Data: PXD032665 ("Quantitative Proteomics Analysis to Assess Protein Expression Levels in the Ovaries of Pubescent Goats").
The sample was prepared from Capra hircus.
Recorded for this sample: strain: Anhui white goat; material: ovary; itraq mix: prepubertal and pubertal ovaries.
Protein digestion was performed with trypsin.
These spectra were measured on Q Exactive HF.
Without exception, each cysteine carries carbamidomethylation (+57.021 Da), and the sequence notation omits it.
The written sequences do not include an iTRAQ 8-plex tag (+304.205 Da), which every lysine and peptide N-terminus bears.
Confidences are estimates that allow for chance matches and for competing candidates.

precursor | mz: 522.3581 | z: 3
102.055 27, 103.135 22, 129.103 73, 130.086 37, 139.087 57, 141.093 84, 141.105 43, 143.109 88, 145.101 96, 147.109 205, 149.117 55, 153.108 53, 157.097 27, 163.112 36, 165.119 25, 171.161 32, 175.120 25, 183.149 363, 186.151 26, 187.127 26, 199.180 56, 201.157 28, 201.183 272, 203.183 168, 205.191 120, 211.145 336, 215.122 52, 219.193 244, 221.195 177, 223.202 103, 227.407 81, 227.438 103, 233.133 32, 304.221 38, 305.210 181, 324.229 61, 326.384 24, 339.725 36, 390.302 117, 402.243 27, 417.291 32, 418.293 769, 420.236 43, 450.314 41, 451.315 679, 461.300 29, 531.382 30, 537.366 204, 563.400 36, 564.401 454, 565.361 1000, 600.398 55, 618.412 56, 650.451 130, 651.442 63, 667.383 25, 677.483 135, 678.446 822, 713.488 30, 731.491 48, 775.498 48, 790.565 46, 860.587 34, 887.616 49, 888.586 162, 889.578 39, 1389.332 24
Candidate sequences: {"LFLPLILK": "very strong"}
Molecular formula: C64[13C]14H133N15[15N]2O15
Monoisotopic mass: 1564.0577 Da
Bond coverage: 7 of 7
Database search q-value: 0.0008
Neutral mass: 1564.052 Da
What each peak is:
m/z 451.315: y(1)+
m/z 564.401: y(2)+
m/z 677.483: y(3)+
m/z 790.565: y(4)+
m/z 887.616: y(5)+
m/z 418.293: b(1)+
m/z 565.361: b(2)+
m/z 678.446: b(3)+
m/z 775.498: b(4)+
m/z 888.586: b(5)+
m/z 390.302: a(1)+
m/z 537.366: a(2)+
m/z 650.451: a(3)+
m/z 860.587: a(5)+
m/z 183.149: internal-LP-CO
m/z 211.145: internal-LP
m/z 324.229: internal-LPL
m/z 305.210: intact tag